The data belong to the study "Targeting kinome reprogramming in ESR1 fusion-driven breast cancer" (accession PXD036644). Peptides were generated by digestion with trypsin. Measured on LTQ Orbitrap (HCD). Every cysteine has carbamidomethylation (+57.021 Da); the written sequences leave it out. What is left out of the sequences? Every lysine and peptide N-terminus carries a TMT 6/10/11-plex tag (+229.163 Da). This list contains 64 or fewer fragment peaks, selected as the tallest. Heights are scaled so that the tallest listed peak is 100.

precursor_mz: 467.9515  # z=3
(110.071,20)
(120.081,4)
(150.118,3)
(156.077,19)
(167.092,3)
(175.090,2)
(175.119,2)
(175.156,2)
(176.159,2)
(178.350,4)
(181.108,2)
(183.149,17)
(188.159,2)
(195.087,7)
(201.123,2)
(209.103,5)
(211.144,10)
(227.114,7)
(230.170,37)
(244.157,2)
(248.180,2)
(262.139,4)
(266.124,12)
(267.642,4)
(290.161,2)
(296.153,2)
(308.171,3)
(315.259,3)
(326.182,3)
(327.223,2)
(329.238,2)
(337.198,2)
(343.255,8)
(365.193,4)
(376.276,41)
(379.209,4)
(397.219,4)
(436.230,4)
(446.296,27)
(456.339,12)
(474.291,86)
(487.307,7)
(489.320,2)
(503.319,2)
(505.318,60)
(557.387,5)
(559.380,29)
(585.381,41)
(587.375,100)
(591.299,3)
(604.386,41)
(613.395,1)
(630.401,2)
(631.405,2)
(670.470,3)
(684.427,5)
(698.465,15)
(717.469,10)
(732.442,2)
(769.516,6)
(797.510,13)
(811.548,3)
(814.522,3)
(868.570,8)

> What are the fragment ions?
110.071 [imm(H)], 156.077 [y1], 209.103 [y2-H2O], 227.114 [y2], 230.170 [tag ion], 266.124 [GHA internal], 267.642 [y5^2+], 296.153 [y6^2+], 308.171 [y3-H2O], 315.259 [a1], 326.182 [y3], 343.255 [b1], 365.193 [GHAV internal], 379.209 [y4-H2O], 397.219 [y4], 456.339 [b2], 503.319 [b7^2+], 557.387 [a3], 585.381 [b3], 591.299 [y6], 670.470 [a4], 698.465 [b4], 811.548 [b5], 868.570 [b6]

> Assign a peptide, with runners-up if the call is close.
LLELIGHAVAH
Confidence: firm

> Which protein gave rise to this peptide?
Interferon-induced protein with tetratricopeptide repeats 2 (IFIT2, P09913, Homo sapiens), residues 312 to 322.